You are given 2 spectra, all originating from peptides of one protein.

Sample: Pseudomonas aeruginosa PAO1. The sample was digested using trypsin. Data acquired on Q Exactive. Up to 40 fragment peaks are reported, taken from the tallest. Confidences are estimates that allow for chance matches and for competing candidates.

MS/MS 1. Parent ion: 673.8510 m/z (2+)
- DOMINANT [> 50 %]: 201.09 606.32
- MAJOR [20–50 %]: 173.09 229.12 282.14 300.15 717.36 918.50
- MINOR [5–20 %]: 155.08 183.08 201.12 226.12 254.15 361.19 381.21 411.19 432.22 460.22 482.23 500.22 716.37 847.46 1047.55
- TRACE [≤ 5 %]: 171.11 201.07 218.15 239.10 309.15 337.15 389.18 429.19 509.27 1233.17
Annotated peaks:
- y2 +AK, 218.15
- y3 +Y, 381.21
- y5 +GA, 509.27
- y6 +P, 606.32
- y8 +IQ, 847.46
- y9 +A, 918.50
- y10 +E, 1047.55
- b2 +EA, 201.09
- b3 +V, 300.15
- b4 +E, 429.19
- y2-NH3, 201.12
- y7-NH3, 717.36
- b2-H2O, 183.08
- b3-H2O, 282.14
- b4-H2O, 411.19
- b5-H2O, 482.23
- a2, 173.09
- int. PG, 155.08
- int. AV, 171.11
- int. QP, 226.12
- int. VE, 229.12
- int. PGAY, 389.18
- int. PGAYA, 460.22
Hits:
#1 EAVEAIQPGAYAK - 99%

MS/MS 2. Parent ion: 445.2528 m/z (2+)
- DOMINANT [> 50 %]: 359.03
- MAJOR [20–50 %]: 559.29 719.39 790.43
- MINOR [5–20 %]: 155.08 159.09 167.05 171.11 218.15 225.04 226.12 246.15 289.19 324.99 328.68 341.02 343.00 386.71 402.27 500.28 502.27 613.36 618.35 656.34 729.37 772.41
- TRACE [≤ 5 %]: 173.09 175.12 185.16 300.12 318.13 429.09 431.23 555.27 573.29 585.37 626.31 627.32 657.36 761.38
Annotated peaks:
- y2 +AK, 218.15
- y3 +A, 289.19
- y4 +L, 402.27
- y6 +SE, 618.35
- y7 +T, 719.39
- y8 +A, 790.43
- b2 +VA, 171.11
- y8-H2O, 772.41
- y8-H2O++, 386.71
- int. TSE-H2O, 300.12
- int. TSE, 318.13
Hits:
#1 VATSELAAK - 99%

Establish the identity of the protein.
aconitate hydratase (PA0794, Q9I5E4).

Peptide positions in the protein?
EAVEAIQPGAYAK (21-33), VATSELAAK (372-380).

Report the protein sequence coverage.
The coverage comes to 22 of 868 residues, or 3%.